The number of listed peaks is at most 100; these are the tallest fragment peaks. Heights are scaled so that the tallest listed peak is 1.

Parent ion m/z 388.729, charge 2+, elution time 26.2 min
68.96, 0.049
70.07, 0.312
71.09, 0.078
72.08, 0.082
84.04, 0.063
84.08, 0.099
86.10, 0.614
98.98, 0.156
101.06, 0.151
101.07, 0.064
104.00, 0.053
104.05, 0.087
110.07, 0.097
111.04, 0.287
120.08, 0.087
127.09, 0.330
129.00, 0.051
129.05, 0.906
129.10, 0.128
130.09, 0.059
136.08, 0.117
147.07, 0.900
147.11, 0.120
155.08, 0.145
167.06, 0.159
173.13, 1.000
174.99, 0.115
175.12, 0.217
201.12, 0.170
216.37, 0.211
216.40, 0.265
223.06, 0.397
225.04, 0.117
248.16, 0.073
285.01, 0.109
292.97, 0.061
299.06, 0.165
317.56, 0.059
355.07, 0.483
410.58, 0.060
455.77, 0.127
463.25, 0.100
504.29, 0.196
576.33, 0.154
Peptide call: SILSQTK
Confidence: 90%
Mods: none
Chemical formula: C33H61N9O12
Calculated monoisotopic mass: 775.4440 Da
Protein match: Tyrosine-protein phosphatase non-receptor type 13 (Ptpn13, Q64512)
Protein positions: 550-556
Measured neutral mass: 775.443 Da
Order taken from the database: S1-I2, S4-Q5
Matched peaks: [(147.11, "y1"), (248.16, "y2"), (463.25, "y4"), (576.33, "y5"), (201.12, "b2"), (129.10, "y1-H2O"), (130.09, "y1-NH3"), (173.13, "a2"), (84.04, "Imm-Q-NH3"), (84.08, "Imm-K-NH3"), (86.10, "Imm-L/I"), (101.07, "Imm-Q")]

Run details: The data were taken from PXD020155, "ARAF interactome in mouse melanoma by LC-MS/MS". Sample organism: Mus musculus. Recorded for this sample: strain: NRAS-mutated mouse melanoma cells; material: cultured melanoma cells; medium: HAM F-12 with 10% fetal bovine serum; extract: anti-ARAF immunoprecipitation, on-bead tryptic digest. Digested with trypsin. MS/MS on Q Exactive HF-X, fragmentation by HCD.